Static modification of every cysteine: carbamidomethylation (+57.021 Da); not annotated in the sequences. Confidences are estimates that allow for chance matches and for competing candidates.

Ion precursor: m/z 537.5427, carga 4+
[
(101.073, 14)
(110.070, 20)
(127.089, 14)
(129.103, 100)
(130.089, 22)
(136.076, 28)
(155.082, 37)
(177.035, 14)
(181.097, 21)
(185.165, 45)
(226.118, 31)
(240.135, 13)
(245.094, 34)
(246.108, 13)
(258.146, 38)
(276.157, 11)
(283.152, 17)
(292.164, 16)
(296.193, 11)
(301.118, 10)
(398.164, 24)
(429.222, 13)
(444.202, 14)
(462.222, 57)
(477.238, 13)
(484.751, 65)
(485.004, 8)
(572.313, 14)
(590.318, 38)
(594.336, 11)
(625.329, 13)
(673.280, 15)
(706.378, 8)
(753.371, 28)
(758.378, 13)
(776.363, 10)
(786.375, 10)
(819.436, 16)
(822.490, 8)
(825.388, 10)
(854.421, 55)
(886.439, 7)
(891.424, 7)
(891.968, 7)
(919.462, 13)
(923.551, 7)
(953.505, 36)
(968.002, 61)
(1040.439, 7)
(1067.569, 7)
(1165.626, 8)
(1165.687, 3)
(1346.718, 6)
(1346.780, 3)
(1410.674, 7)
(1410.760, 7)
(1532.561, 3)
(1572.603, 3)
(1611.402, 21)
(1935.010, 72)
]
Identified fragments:
276.157	y(2) +EK
462.222	y(4) +GE
590.318	y(5) +K
753.371	y(6) +Y
854.421	y(7) +T
953.505	y(8) +V
1165.626	y(10) +IV
919.462	y(17)^2+
1935.010	y(18) +P
968.002	y(18)^2+
129.103	y(1)-H2O
130.089	y(1)-NH3
258.146	y(2)-H2O
444.202	y(4)-H2O
572.313	y(5)-H2O
185.165	a(2)
127.089	internal PG-CO
155.082	internal PG
226.118	internal PGA
245.094	internal PM(ox)
301.118	internal GAGD
136.076	imm(Y)
First choice: VIPGAGDKPM(ox)IVVTYKGEEK, high
PTMs: oxidation on M10
Elemental formula: C96H159N23O30S
Error: +3.4 ppm
Neutral mass: 2146.142 Da
Stretches of unproven order: V1-I2, G4-M10, I11-V12, G17-E18, E19-K20

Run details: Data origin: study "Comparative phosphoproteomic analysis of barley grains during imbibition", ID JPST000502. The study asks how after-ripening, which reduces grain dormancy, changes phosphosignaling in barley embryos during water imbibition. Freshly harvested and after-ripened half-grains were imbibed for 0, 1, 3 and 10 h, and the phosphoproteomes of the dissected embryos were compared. Conditions of this sample: organism: Hordeum vulgare; strain: Golden Promise; material: embryo; extract: phosphopeptide enrichment (HAMMOC, titania). The peptides come from proteins digested with trypsin. Source instrument: TripleTOF 5600.